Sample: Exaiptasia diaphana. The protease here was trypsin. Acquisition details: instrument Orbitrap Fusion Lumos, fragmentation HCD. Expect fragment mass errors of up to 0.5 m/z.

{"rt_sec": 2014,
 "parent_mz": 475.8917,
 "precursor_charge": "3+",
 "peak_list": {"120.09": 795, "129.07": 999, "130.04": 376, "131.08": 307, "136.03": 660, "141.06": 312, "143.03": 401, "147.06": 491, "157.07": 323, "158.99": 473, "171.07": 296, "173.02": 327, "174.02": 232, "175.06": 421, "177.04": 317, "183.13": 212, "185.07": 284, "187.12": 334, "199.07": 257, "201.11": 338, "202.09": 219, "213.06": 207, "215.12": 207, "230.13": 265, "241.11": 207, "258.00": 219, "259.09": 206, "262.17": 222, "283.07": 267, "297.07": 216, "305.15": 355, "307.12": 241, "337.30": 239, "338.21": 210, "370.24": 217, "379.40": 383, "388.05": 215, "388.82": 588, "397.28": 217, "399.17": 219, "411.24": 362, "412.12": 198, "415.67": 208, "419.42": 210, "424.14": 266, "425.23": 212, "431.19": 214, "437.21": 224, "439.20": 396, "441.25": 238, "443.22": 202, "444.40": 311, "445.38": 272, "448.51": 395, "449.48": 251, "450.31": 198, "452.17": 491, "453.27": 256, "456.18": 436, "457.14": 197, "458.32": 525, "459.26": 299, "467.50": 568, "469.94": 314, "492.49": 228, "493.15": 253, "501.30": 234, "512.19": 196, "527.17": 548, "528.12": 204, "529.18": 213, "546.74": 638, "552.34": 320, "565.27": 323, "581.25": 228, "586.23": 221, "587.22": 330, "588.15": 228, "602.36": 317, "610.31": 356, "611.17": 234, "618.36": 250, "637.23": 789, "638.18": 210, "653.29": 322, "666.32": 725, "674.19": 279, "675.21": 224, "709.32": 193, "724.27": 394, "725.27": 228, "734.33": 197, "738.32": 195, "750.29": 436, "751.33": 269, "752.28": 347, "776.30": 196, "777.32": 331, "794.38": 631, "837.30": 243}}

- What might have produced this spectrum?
  QEAIYFM[Oxidation]AGHSR (99%)

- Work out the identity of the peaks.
  120.09 immonium F, 136.03 immonium Y, 527.17 y5, 456.18 y4, 175.06 y1, 411.24 y7^2, 752.28 b6, 157.07 y1-H2O, 469.94 precursor-H2O^3, 674.19 y6, 424.14 b4-H2O, 230.13 a2, 262.17 y2, 258.00 b2, 399.17 y3, 528.12 y5 M+1

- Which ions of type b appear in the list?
  b2 and b6.

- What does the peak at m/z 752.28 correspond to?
  The ion b6 gives the peak at m/z 752.28; it corresponds to the first 6 residues (QEAIYF), charge 1+.